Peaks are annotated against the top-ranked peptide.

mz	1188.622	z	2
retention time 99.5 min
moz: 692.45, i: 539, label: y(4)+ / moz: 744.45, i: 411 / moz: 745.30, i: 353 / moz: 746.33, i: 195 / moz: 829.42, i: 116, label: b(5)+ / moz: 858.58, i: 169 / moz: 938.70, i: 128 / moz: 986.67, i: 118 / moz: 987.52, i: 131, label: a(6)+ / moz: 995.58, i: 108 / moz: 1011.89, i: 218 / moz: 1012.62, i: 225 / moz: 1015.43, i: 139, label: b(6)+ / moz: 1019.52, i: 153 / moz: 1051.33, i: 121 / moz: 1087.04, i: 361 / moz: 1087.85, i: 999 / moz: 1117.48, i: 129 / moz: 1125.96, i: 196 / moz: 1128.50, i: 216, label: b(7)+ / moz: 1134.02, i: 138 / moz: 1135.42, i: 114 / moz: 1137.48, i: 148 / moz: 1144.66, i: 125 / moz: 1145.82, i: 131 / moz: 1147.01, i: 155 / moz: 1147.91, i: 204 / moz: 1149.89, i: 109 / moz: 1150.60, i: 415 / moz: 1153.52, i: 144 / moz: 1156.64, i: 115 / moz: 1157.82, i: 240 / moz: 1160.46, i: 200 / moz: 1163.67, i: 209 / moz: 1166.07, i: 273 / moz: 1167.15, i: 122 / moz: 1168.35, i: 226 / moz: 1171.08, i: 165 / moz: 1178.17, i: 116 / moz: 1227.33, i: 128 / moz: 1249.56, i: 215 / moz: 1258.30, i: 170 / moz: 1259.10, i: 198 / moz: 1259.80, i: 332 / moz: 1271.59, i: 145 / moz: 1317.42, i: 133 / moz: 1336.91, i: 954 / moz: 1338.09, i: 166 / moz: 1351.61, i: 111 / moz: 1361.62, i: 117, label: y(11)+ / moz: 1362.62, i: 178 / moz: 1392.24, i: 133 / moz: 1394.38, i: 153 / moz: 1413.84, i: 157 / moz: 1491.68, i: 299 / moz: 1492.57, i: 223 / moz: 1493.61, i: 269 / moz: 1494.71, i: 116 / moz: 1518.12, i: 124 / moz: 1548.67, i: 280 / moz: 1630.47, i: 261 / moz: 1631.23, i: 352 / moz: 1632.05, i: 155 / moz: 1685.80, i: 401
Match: [+229.1629]-TFMGYWIVGQTGNGMQK[+229.1629] (90%)
PTMs: a TMT 6/10/11-plex tag on the N-terminus and a TMT 6/10/11-plex tag on K17 | Theoretical neutral mass: 2375.2172 Da | Backbone bonds with an ion: 4 of 16 | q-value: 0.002 | Source protein: von Willebrand factor A domain-containing protein 8 (Vwa8, Q8CC88) | Position in protein: 1045-1061 | Species: Mus musculus | Neutral mass: 2375.229 Da | Residues whose order the peaks leave open: T1-Y5, V8-N13, G14-K17

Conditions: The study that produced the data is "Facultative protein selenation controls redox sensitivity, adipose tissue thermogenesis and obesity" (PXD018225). The sample analysed here came from Mus musculus. Digestion enzyme: trypsin. Fragmentation: CID; instrument: LTQ Orbitrap Velos. Fragment tolerance: 0.5 m/z.